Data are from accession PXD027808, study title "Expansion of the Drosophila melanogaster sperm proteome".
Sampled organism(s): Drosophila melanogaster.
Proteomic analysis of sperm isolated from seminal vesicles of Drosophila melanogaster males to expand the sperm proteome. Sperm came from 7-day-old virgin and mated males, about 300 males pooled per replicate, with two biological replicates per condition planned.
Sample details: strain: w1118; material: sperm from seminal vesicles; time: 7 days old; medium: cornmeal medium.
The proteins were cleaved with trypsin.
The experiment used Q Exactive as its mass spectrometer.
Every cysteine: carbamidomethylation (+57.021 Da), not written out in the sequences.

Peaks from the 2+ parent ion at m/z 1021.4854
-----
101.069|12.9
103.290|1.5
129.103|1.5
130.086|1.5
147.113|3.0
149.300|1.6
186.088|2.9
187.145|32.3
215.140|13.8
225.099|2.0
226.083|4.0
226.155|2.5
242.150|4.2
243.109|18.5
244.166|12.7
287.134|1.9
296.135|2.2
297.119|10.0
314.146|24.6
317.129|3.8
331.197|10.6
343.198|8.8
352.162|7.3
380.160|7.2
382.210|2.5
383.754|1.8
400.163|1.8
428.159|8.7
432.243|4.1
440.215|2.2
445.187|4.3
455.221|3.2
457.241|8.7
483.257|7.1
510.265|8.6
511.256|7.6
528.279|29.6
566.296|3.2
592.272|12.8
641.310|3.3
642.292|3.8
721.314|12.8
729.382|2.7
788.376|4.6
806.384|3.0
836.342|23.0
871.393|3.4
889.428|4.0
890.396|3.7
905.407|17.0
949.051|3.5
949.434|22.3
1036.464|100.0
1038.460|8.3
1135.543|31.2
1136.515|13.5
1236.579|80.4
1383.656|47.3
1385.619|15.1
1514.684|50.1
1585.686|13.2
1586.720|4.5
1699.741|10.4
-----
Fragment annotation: 147.11 -> y1 +K, 244.17 -> y2 +P, 331.20 -> y3 +S, 432.24 -> y4 +T, 592.27 -> y5 +C, 721.31 -> y6 +E, 836.34 -> y7 +D, 949.43 -> y8 +L, 1036.46 -> y9 +S, 1135.54 -> y10 +V, 1236.58 -> y11 +T, 1383.66 -> y12 +F, 1514.68 -> y13 +M, 1699.74 -> y15 +NA, 215.14 -> b2 +TI, 343.20 -> b3 +Q, 457.24 -> b4 +N, 528.28 -> b5 +A, 806.38 -> b7 +MF, 129.10 -> y1-18, 130.09 -> y1-17, 226.16 -> y2-18, 905.41 -> y16-18^2+, 440.22 -> b4-17, 510.27 -> b5-18, 511.26 -> b5-17, 641.31 -> b6-18, 642.29 -> b6-17, 788.38 -> b7-18, 889.43 -> b8-18, 890.40 -> b8-17, 187.15 -> a2, 186.09 -> int(NA), 242.15 -> int(IQ), 243.11 -> int(QN), 314.15 -> int(QNA), 317.13 -> int(NAM), 445.19 -> int(QNAM)
Sequence: TIQNAMFTVSLDECTSPK
How sure: 99%
Matched intensity: 82% | Organism: Drosophila melanogaster | Measured neutral mass: 2040.956 Da | Stretches of unproven order: T1-I2